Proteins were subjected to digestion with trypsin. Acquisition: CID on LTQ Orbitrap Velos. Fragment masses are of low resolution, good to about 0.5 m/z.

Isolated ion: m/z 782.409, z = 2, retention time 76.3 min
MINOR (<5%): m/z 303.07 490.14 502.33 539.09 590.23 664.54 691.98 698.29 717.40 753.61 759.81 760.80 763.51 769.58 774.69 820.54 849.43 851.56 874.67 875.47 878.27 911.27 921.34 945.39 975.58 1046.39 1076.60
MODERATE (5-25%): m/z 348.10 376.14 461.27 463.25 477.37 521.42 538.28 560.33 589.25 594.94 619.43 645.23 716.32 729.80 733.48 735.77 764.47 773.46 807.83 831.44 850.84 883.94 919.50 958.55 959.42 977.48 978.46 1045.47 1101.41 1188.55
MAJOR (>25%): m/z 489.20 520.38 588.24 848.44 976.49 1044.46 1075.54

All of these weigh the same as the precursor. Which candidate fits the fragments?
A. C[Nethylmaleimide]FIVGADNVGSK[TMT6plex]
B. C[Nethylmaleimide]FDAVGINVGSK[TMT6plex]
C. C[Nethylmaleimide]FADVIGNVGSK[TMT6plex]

A. Ion matches (b and y): 20 for A, 11 for B and 12 for C.

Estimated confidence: 99%
Peak annotations: y8 976.49, b9 1044.46, y3 520.38, b4 588.24, b3 489.20, y9 1075.54, y6 848.44, parent-H2O++ 773.46, b2 376.14, y8 M+1 977.48, b6 716.32, y9++ 538.28, b9 M+1 1045.47, a3 461.27, b5 645.23, y5 733.48, y2 463.25, y7 919.50, b11 1188.55, y8-NH3 959.42, b4 M+1 589.25, a4 560.33, y4 619.43, y3 M+1 521.42, a2 348.10, y8-H2O 958.55, b10 1101.41, b3 M+1 490.14, b6 M+1 717.40, y6 M+1 849.43, y9 M+1 1076.60, b8 945.39, b6-H2O 698.29, y3-H2O 502.33